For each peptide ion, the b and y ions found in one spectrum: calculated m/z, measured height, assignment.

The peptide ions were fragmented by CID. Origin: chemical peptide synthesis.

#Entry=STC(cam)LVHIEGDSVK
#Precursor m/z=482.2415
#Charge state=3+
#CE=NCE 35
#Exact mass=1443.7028
|| ProductMz || Int. || assignment ||
|| 189.09 || 129 || b2 ||
|| 333.21 || 48 || y3 ||
|| 349.12 || 32 || b3 ||
|| 374.20 || 32 || y7 2+ ||
|| 442.73 || 145 || y8 2+ ||
|| 462.20 || 48 || b4 ||
|| 470.73 || 97 || b8 2+ ||
|| 492.26 || 97 || y9 2+ ||
|| 505.26 || 32 || y5 ||
|| 548.80 || 193 || y10 2+ ||
|| 628.82 || 999 || y11 2+ ||
|| 634.30 || 32 || y6 ||
|| 679.34 || 48 || y12 2+ ||
|| 747.39 || 32 || y7 ||

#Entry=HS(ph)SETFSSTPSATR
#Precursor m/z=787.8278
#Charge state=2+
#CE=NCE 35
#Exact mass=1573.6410
|| ProductMz || Int. || assignment ||
|| 276.17 || 40 || y2 ||
|| 305.06 || 150 || b2 ||
|| 347.20 || 30 || y3 ||
|| 392.10 || 10 || b3 ||
|| 434.24 || 20 || y4 ||
|| 472.16 || 20 || b8 2+ ||
|| 521.14 || 130 || b4 ||
|| 531.29 || 829 || y5 ||
|| 571.21 || 20 || b10 2+ ||
|| 614.73 || 30 || b11 2+ ||
|| 622.19 || 30 || b5 ||
|| 632.34 || 310 || y6 ||
|| 635.80 || 20 || y12 2+ ||
|| 700.77 || 50 || b13 2+ ||
|| 719.37 || 280 || y7 ||
|| 769.26 || 999 || b6 ||
|| 806.40 || 490 || y8 ||
|| 856.29 || 50 || b7 ||
|| 943.32 || 30 || b8 ||
|| 953.47 || 330 || y9 ||
|| 1044.37 || 80 || b9 ||
|| 1054.52 || 310 || y10 ||
|| 1183.56 || 120 || y11 ||
|| 1270.59 || 320 || y12 ||
|| 1299.49 || 20 || b12 ||
|| 1437.59 || 80 || y13 ||

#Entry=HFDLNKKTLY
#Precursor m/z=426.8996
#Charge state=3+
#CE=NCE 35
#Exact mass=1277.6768
|| ProductMz || Int. || assignment ||
|| 182.08 || 526 || y1 ||
|| 200.58 || 21 || b3 2+ ||
|| 257.13 || 63 || b4 2+ ||
|| 285.13 || 158 || b2 ||
|| 295.17 || 53 || y2 ||
|| 314.15 || 32 || b5 2+ ||
|| 326.71 || 53 || y5 2+ ||
|| 378.20 || 21 || b6 2+ ||
|| 383.73 || 189 || y6 2+ ||
|| 396.21 || 53 || y3 ||
|| 400.16 || 768 || b3 ||
|| 440.27 || 715 || y7 2+ ||
|| 442.24 || 116 || b7 2+ ||
|| 492.77 || 74 || b8 2+ ||
|| 497.78 || 63 || y8 2+ ||
|| 513.25 || 147 || b4 ||
|| 524.31 || 158 || y4 ||
|| 549.31 || 999 || b9 2+ ||
|| 571.32 || 200 || y9 2+ ||
|| 627.29 || 74 || b5 ||
|| 652.40 || 126 || y5 ||
|| 755.38 || 42 || b6 ||
|| 766.45 || 21 || y6 ||
|| 883.48 || 11 || b7 ||

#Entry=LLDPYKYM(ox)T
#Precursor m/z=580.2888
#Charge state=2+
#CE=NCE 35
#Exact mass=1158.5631
|| ProductMz || Int. || assignment ||
|| 227.18 || 340 || b2 ||
|| 267.10 || 20 || y2 ||
|| 342.20 || 629 || b3 ||
|| 409.69 || 110 || y6 2+ ||
|| 430.16 || 60 || y3 ||
|| 439.26 || 30 || b4 ||
|| 467.20 || 430 || y7 2+ ||
|| 520.76 || 529 || b8 2+ ||
|| 523.75 || 30 || y8 2+ ||
|| 558.26 || 60 || y4 ||
|| 602.32 || 30 || b5 ||
|| 721.32 || 50 || y5 ||
|| 730.41 || 70 || b6 ||
|| 818.38 || 999 || y6 ||
|| 893.48 || 50 || b7 ||
|| 933.40 || 949 || y7 ||
|| 1040.51 || 70 || b8 ||
|| 1046.49 || 30 || y8 ||

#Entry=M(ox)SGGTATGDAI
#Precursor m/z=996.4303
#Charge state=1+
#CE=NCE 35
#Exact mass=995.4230
|| ProductMz || Int. || assignment ||
|| 450.17 || 49 || b5 ||
|| 476.24 || 131 || y5 ||
|| 521.20 || 98 || b6 ||
|| 547.27 || 147 || y6 ||
|| 622.25 || 147 || b7 ||
|| 648.32 || 33 || y7 ||
|| 679.27 || 65 || b8 ||
|| 705.34 || 82 || y8 ||
|| 762.36 || 246 || y9 ||
|| 794.30 || 999 || b9 ||
|| 849.39 || 65 || y10 ||
|| 865.34 || 737 || b10 ||

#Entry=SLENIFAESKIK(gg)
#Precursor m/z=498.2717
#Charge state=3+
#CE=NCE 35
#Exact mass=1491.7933
|| ProductMz || Int. || assignment ||
|| 201.12 || 220 || b2 ||
|| 261.16 || 200 || y1 ||
|| 295.19 || 40 || y4 2+ ||
|| 330.17 || 40 || b3 ||
|| 359.71 || 60 || y5 2+ ||
|| 374.24 || 110 || y2 ||
|| 395.23 || 140 || y6 2+ ||
|| 444.21 || 40 || b4 ||
|| 468.76 || 270 || y7 2+ ||
|| 502.33 || 10 || y3 ||
|| 525.30 || 40 || y8 2+ ||
|| 557.29 || 300 || b5 ||
|| 560.29 || 30 || b10 2+ ||
|| 582.32 || 170 || y9 2+ ||
|| 589.37 || 300 || y4 ||
|| 616.83 || 20 || b11 2+ ||
|| 646.85 || 999 || y10 2+ ||
|| 703.39 || 10 || y11 2+ ||
|| 704.36 || 150 || b6 ||
|| 718.41 || 190 || y5 ||
|| 775.40 || 60 || b7 ||
|| 789.45 || 190 || y6 ||
|| 904.44 || 30 || b8 ||
|| 936.51 || 40 || y7 ||
|| 1119.57 || 30 || b10 ||

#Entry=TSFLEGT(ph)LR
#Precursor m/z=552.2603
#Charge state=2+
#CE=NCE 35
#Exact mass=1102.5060
|| ProductMz || Int. || assignment ||
|| 175.12 || 50 || y1 ||
|| 189.09 || 50 || b2 ||
|| 288.20 || 90 || y2 ||
|| 328.14 || 10 || y5 2+ ||
|| 336.16 || 140 || b3 ||
|| 384.69 || 30 || y6 2+ ||
|| 449.24 || 200 || b4 ||
|| 458.22 || 999 || y7 2+ ||
|| 469.22 || 60 || y3 ||
|| 501.74 || 50 || y8 2+ ||
|| 526.24 || 490 || y4 ||
|| 578.28 || 150 || b5 ||
|| 635.30 || 20 || b6 ||
|| 655.28 || 300 || y5 ||
|| 768.37 || 310 || y6 ||
|| 816.32 || 20 || b7 ||
|| 915.43 || 190 || y7 ||
|| 929.40 || 20 || b8 ||

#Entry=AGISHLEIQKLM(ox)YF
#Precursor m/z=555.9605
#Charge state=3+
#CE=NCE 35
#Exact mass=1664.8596
|| ProductMz || Int. || assignment ||
|| 166.09 || 40 || y1 ||
|| 242.15 || 20 || b3 ||
|| 329.18 || 120 || b4 ||
|| 354.69 || 30 || b7 2+ ||
|| 359.19 || 20 || y5 2+ ||
|| 411.23 || 60 || b8 2+ ||
|| 423.21 || 40 || y6 2+ ||
|| 466.24 || 30 || b5 ||
|| 475.26 || 100 || b9 2+ ||
|| 476.18 || 70 || y3 ||
|| 479.76 || 110 || y7 2+ ||
|| 539.31 || 140 || b10 2+ ||
|| 544.28 || 70 || y8 2+ ||
|| 579.32 || 20 || b6 ||
|| 589.27 || 40 || y4 ||
|| 595.85 || 40 || b11 2+ ||
|| 600.82 || 20 || y9 2+ ||
|| 669.35 || 569 || y10 2+ ||
|| 708.37 || 140 || b7 ||
|| 712.87 || 140 || y11 2+ ||
|| 717.36 || 90 || y5 ||
|| 750.90 || 999 || b13 2+ ||
|| 769.41 || 150 || y12 2+ ||
|| 797.92 || 60 || y13 2+ ||
|| 821.45 || 60 || b8 ||
|| 845.42 || 70 || y6 ||
|| 949.51 || 80 || b9 ||
|| 958.51 || 20 || y7 ||

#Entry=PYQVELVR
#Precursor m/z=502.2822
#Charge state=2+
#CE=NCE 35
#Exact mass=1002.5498
|| ProductMz || Int. || assignment ||
|| 175.12 || 60 || y1 ||
|| 261.12 || 300 || b2 ||
|| 274.19 || 60 || y2 ||
|| 372.22 || 20 || y6 2+ ||
|| 387.27 || 130 || y3 ||
|| 389.18 || 400 || b3 ||
|| 453.76 || 60 || y7 2+ ||
|| 488.25 || 150 || b4 ||
|| 516.31 || 290 || y4 ||
|| 615.38 || 589 || y5 ||
|| 617.29 || 70 || b5 ||
|| 730.38 || 60 || b6 ||
|| 743.44 || 999 || y6 ||
|| 829.45 || 60 || b7 ||
|| 906.50 || 190 || y7 ||

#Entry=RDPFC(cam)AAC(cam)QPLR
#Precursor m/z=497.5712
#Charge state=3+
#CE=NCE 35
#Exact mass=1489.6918
|| ProductMz || Int. || assignment ||
|| 175.12 || 60 || y1 ||
|| 193.13 || 30 || y3 2+ ||
|| 257.16 || 30 || y4 2+ ||
|| 258.63 || 20 || b4 2+ ||
|| 272.14 || 10 || b2 ||
|| 288.20 || 20 || y2 ||
|| 337.18 || 220 || y5 2+ ||
|| 338.65 || 180 || b5 2+ ||
|| 369.19 || 40 || b3 ||
|| 372.69 || 180 || y6 2+ ||
|| 374.17 || 440 || b6 2+ ||
|| 385.26 || 390 || y3 ||
|| 408.21 || 80 || y7 2+ ||
|| 409.68 || 999 || b7 2+ ||
|| 488.23 || 180 || y8 2+ ||
|| 489.70 || 480 || b8 2+ ||
|| 513.31 || 290 || y4 ||
|| 516.26 || 90 || b4 ||
|| 553.73 || 569 || b9 2+ ||
|| 602.26 || 40 || b10 2+ ||
|| 658.80 || 350 || b11 2+ ||
|| 673.35 || 619 || y5 ||
|| 676.29 || 70 || b5 ||
|| 744.38 || 210 || y6 ||
|| 747.32 || 210 || b6 ||
|| 815.42 || 150 || y7 ||
|| 818.36 || 110 || b7 ||
|| 978.39 || 20 || b8 ||

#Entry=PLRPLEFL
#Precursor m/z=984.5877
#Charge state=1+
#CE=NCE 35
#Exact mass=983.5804
|| ProductMz || Int. || assignment ||
|| 367.25 || 470 || b3 ||
|| 408.21 || 20 || y3 ||
|| 464.30 || 10 || b4 ||
|| 577.38 || 140 || b5 ||
|| 618.35 || 300 || y5 ||
|| 706.42 || 999 || b6 ||
|| 774.45 || 120 || y6 ||
|| 853.49 || 490 || b7 ||
|| 887.53 || 80 || y7 ||

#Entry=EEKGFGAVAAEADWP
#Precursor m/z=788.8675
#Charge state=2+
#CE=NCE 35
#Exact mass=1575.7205
|| ProductMz || Int. || assignment ||
|| 302.15 || 90 || y2 ||
|| 387.19 || 20 || b3 ||
|| 409.71 || 30 || b8 2+ ||
|| 417.18 || 10 || y3 ||
|| 445.22 || 20 || b9 2+ ||
|| 488.21 || 30 || y4 ||
|| 545.26 || 10 || b11 2+ ||
|| 591.28 || 50 || b5 ||
|| 617.26 || 40 || y5 ||
|| 638.30 || 80 || b13 2+ ||
|| 648.30 || 40 || b6 ||
|| 659.82 || 40 || y13 2+ ||
|| 688.29 || 70 || y6 ||
|| 719.34 || 80 || b7 ||
|| 724.35 || 50 || y14 2+ ||
|| 731.34 || 999 || b14 2+ ||
|| 759.33 || 130 || y7 ||
|| 818.40 || 90 || b8 ||
|| 858.40 || 30 || y8 ||
|| 889.44 || 30 || b9 ||
|| 929.44 || 30 || y9 ||
|| 960.48 || 80 || b10 ||
|| 986.46 || 30 || y10 ||
|| 1089.52 || 80 || b11 ||
|| 1160.56 || 60 || b12 ||
|| 1190.55 || 30 || y12 ||
|| 1275.59 || 170 || b13 ||
|| 1461.66 || 130 || b14 ||

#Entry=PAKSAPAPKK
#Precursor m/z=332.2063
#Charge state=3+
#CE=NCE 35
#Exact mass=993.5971
|| ProductMz || Int. || assignment ||
|| 147.11 || 206 || y1 ||
|| 169.10 || 155 || b2 ||
|| 186.63 || 41 || y3 2+ ||
|| 228.13 || 196 || b5 2+ ||
|| 270.68 || 999 || y5 2+ ||
|| 275.21 || 41 || y2 ||
|| 276.66 || 165 || b6 2+ ||
|| 297.19 || 309 || b3 ||
|| 306.20 || 103 || y6 2+ ||
|| 312.18 || 628 || b7 2+ ||
|| 349.71 || 144 || y7 2+ ||
|| 360.71 || 124 || b8 2+ ||
|| 372.26 || 927 || y3 ||
|| 384.22 || 206 || b4 ||
|| 413.76 || 299 || y8 2+ ||
|| 424.75 || 711 || b9 2+ ||
|| 443.30 || 165 || y4 ||
|| 449.28 || 309 || y9 2+ ||
|| 455.26 || 185 || b5 ||
|| 540.35 || 175 || y5 ||
|| 623.35 || 155 || b7 ||
|| 698.42 || 21 || y7 ||